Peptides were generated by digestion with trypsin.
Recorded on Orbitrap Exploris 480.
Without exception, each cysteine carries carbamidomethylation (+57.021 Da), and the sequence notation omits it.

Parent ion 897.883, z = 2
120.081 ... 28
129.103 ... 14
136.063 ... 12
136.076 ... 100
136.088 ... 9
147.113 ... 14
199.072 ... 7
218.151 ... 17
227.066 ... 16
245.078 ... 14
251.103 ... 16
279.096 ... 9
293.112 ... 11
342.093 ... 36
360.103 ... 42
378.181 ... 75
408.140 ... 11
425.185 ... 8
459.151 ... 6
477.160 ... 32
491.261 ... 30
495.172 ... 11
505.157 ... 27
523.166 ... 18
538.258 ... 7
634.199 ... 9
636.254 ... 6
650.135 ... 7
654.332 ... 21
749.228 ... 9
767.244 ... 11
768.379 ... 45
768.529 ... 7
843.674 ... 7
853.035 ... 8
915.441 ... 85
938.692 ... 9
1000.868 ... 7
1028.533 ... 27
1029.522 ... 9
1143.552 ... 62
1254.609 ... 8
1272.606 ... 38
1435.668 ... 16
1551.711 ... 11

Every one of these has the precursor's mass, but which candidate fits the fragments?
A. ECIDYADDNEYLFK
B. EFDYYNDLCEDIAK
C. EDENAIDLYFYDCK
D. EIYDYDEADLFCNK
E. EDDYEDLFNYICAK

It is E, EDDYEDLFNYICAK. Count of matched b and y ions: 1 for A, 2 for B, 2 for C, 1 for D and 15 for E.

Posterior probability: 0.99
What each peak is:
  147.113 y1
  218.151 y2
  378.181 y3
  491.261 y4
  654.332 y5
  768.379 y6
  915.441 y7
  1028.533 y8
  1143.552 y9
  1272.606 y10
  1435.668 y11
  245.078 b2
  360.103 b3
  523.166 b4
  767.244 b6
  129.103 y1-18
  227.066 b2-18
  342.093 b3-18
  505.157 b4-18
  634.199 b5-18
  749.228 b6-18
  495.172 a4
  293.112 YE internal
  408.140 DYE internal
  425.185 FNY internal
  120.081 imm(F)
  136.076 imm(Y)